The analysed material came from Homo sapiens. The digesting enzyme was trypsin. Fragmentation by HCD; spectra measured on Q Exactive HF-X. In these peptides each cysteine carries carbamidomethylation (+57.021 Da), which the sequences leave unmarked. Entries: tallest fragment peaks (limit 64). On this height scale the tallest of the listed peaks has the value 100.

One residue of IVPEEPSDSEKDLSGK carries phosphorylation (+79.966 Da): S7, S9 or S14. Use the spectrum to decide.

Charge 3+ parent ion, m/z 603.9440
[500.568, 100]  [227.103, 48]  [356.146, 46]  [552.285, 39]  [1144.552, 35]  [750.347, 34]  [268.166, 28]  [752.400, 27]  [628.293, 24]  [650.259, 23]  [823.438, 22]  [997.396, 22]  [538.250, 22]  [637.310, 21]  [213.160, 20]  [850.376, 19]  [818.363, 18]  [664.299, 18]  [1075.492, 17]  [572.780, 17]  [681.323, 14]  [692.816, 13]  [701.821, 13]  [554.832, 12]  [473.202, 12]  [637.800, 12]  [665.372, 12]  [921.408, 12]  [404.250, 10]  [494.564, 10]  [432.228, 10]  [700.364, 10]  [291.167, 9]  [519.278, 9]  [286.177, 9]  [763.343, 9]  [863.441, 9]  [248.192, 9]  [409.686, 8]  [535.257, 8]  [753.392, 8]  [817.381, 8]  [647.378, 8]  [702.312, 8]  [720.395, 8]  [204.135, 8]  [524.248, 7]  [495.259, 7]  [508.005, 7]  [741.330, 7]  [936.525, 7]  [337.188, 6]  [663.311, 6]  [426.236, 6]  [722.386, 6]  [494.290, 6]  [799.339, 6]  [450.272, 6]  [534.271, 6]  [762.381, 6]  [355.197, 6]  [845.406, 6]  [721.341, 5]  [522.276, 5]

Site assignment: S7 (IVPEEPS[+79.9663]DSEKDLSGK). The ions y8^2 at 432.228 and y8 at 863.441 fit S7 and not S9. For y3 at 291.167, y4 at 404.250 and y8^2 at 432.228, S7 gives a match and placement on S14 gives none.

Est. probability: 0.98
Fragment annotation: {"int. PEE": 356.146, "y11-H3PO4": 1144.552, "y14-H3PO4^2": 750.347, "b2": 213.160, "y11-H3PO4^2": 572.780, "y13-H3PO4^2": 701.821, "y4": 404.250, "y8^2": 432.228, "y3": 291.167, "y5": 519.278, "y8": 863.441, "y6": 647.378, "y2": 204.135, "y10-H3PO4^2": 524.248, "y14^2": 799.339}